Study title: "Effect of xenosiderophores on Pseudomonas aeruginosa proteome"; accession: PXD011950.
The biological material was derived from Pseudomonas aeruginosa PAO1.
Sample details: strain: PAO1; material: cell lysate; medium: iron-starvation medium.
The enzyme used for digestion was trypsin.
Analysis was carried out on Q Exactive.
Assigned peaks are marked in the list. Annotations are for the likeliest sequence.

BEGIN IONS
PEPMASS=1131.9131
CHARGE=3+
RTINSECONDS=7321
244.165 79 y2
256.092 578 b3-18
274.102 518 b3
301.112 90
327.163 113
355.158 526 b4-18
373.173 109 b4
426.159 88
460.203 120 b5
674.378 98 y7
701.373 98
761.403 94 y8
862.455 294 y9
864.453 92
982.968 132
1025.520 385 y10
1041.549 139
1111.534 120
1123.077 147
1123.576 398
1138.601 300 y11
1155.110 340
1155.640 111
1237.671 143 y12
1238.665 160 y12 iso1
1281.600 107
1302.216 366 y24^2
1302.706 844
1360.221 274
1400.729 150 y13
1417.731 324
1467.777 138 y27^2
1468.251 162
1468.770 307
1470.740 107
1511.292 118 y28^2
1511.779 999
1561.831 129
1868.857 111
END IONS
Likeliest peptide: DASVSTDDPVVNLRPENLAYVIYTSGSTGKPK
Confidence: fairly high
Calculated mass: 3392.7100 Da | Intensity explained: 44% | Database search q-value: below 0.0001 | Neutral mass: 3392.717 Da | Stretches of unproven order: D1-S3, T6-D8, P9-A19, G26-K30, P31-K32